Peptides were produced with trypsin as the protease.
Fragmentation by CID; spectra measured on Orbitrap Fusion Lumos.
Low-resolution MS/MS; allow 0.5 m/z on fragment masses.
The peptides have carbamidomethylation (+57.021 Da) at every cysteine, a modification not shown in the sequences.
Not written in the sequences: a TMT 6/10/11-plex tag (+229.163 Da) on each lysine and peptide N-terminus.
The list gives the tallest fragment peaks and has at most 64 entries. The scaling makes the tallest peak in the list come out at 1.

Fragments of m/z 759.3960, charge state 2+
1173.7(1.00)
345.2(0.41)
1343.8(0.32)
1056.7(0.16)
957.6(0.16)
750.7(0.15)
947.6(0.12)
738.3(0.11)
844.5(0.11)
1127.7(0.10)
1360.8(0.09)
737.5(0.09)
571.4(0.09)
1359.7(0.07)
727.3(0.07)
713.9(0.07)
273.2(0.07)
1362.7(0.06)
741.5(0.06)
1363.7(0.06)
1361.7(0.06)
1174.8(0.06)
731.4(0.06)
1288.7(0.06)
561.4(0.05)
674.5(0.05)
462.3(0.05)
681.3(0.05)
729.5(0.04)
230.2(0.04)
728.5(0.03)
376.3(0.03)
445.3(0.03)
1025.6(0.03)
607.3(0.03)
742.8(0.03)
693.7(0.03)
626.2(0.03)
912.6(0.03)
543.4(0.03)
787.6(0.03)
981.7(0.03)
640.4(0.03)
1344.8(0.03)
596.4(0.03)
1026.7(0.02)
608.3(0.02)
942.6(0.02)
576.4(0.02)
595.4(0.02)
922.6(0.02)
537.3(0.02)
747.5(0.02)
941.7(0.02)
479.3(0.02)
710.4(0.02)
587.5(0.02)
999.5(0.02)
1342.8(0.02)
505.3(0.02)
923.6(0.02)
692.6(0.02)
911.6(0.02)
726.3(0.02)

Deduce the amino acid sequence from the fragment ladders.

The precursor has m/z 759.3960 and charge 2+, which gives a neutral mass of 1516.777 Da.

y series, C-terminal residue first, counted from water plus a proton (19.018):
y(n) 462.3: +443.3 = a gap, left open
y(n) 561.4: +99.1 = V
y(n) 674.5: +113.1 = L/I
y(n) 787.6: +113.1 = L/I
y(n) 947.6: +160.0 = C(+57.02)
y(n) 1173.7: +226.1 = perhaps E + P, or L/I + L/I (order unknown)
End of the y ladder to MH+: 344.1 = D with the terminal +229.16

b series | from N-terminus | start H+ (1.007):
b1 345.2: +344.2 = D with the terminal +229.16
b3 571.4: +226.2 = perhaps E + P, or L/I + L/I (order unknown)
b4 731.4: +160.0 = C(+57.02)
b5 844.5: +113.1 = L/I
b6 957.6: +113.1 = L/I
b7 1056.7: +99.1 = V
b8 1127.7: +71.0 = A
b10 1343.8: +216.1 = perhaps D + T, or E + S (order unknown)
Remainder from the last b ion to MH+ minus water: 156.0 = R

So far the sequence reads D<226.2>CLLVA<216.1>R, with masses in place of the unread parts. I and L are not distinguished.

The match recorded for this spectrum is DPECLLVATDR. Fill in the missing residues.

The gap of 226.2 is PE, calculated 226.095.
The gap of 216.1 is TD, calculated 216.075.
Calculated mass 1516.776 Da; observed 1516.777 Da.

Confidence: very strong, 99%
Peak labels: 273.2: y2-NH3 | 345.2: b1 | 445.3: y4-NH3 | 462.3: y4 | 561.4: y5 | 571.4: b3 | 587.5: y10(2+) | 674.5: y6 | 731.4: b4 | 750.7: precursor-H2O(2+) | 787.6: y7 | 844.5: b5 | 947.6: y8 | 957.6: b6 | 1056.7: b7 | 1127.7: b8 | 1173.7: y10 | 1174.8: y10 isotope | 1343.8: b10 | 1344.8: b10 isotope